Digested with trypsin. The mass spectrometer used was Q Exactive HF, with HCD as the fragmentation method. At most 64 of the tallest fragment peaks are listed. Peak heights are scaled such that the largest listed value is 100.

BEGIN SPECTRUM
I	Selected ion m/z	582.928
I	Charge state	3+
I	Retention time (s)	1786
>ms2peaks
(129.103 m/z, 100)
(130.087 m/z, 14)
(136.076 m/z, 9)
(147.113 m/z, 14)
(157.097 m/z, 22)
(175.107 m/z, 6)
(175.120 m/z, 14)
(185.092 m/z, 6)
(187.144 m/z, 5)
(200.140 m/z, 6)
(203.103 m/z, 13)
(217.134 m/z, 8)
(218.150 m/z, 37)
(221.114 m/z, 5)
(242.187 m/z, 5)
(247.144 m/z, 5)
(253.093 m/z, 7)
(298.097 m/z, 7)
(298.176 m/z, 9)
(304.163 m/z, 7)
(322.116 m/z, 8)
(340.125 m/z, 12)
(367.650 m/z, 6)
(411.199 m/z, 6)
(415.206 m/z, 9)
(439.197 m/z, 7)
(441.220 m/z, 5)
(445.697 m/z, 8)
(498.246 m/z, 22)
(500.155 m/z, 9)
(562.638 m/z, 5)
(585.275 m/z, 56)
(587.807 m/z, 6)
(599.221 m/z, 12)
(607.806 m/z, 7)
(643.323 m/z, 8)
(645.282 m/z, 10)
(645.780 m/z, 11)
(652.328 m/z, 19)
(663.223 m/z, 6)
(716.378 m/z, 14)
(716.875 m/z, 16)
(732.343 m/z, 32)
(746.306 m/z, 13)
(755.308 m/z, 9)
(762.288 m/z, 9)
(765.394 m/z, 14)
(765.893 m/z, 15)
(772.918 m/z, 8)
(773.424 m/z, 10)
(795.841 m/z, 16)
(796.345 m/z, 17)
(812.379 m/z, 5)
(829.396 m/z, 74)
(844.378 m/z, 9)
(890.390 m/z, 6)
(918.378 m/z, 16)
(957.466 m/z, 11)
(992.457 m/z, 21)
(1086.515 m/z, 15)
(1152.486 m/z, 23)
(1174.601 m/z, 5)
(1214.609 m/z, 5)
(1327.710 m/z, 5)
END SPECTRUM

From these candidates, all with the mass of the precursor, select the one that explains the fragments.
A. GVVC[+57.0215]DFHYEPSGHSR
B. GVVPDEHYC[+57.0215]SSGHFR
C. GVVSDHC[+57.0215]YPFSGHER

C, sequence GVVSDHC[+57.0215]YPFSGHER. The matched b and y ions number 4 for A, 4 for B and 17 for C.

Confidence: very strong, 99%
Ion assignments:
a2: 129.10
imm Y: 136.08
b2: 157.10
y1: 175.12
y3^2: 221.11
int. DH: 253.09
int. HC[+57.0215]: 298.10
y2: 304.16
int. SDH-H2O: 322.12
int. SDH: 340.13
y7^2: 415.21
int. VSDH: 439.20
y3: 441.22
y4: 498.25
int. SDHC[+57.0215]: 500.16
y5: 585.28
y10^2: 645.28
y10^2 13C: 645.78
y6: 732.34
y12^2: 746.31
b7: 755.31
y13^2: 795.84
y13^2 13C: 796.35
y7-NH3: 812.38
y7: 829.40
b8: 918.38
y8: 992.46
y9: 1152.49